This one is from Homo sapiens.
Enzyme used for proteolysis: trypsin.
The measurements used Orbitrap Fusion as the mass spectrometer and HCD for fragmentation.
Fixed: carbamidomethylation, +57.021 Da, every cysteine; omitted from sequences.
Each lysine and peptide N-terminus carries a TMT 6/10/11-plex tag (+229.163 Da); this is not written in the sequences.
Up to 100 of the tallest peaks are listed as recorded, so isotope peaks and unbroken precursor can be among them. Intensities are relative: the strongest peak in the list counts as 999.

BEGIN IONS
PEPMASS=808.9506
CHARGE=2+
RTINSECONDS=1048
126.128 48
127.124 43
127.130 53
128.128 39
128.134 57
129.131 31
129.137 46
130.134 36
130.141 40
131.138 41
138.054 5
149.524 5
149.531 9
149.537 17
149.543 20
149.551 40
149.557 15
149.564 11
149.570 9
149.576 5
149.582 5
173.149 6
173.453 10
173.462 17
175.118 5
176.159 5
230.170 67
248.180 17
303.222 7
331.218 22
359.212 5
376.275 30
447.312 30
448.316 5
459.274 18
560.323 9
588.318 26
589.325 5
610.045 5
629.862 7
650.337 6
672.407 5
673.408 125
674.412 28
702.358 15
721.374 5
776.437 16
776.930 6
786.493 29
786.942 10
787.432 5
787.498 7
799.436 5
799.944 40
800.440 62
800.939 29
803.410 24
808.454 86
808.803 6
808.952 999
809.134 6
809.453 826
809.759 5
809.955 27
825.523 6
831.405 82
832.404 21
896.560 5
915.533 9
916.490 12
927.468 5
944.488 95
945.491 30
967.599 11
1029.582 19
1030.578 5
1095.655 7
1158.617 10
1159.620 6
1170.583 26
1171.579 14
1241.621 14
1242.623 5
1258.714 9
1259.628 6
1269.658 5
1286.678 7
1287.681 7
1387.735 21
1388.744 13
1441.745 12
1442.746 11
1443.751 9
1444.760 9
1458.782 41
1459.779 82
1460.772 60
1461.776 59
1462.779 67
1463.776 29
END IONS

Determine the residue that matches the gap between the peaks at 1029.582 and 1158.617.
The difference is 129.035, which corresponds to glutamate (E), residue mass 129.043.

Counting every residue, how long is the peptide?
Number of residues: 10.

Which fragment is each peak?
376.275 is y(1) +K, 447.312 is y(2) +A, 673.408 is y(4) +PE, 786.493 is y(5) +L, 915.533 is y(6) +E, 1029.582 is y(7) +N, 1158.617 is y(8) +E, 1286.678 is y(9) +Q, 331.218 is b(1) +T, 459.274 is b(2) +Q, 588.318 is b(3) +E, 702.358 is b(4) +N, 831.405 is b(5) +E, 944.488 is b(6) +L, 1170.583 is b(8) +PE, 1241.621 is b(9) +A, 1269.658 is y(9)-17, 927.468 is b(6)-17, 303.222 is a(1), 560.323 is a(3), 803.410 is a(5), 916.490 is a(6), 799.944 is precursor-18(2+), 800.440 is precursor-17(2+), 808.952 is precursor(2+), 230.170 is cleaved tag, 126.128 is reporter, 127.124 is reporter, 127.130 is reporter, 128.128 is reporter, 128.134 is reporter, 129.131 is reporter, 129.137 is reporter, 130.134 is reporter, 130.141 is reporter, 131.138 is reporter, 448.316 is y(2) iso1, 589.325 is b(3) iso1, 674.412 is y(4) iso1, 787.498 is y(5) iso1, 800.939 is precursor-17(2+) iso1, 809.453 is precursor(2+) iso1, 809.955 is precursor(2+) iso2, 832.404 is b(5) iso1, 945.491 is b(6) iso1, 1030.578 is y(7) iso1, 1159.620 is y(8) iso1, 1171.579 is b(8) iso1, 1242.623 is b(9) iso1, 1287.681 is y(9) iso1

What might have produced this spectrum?
#1 TQENELPEAK 99%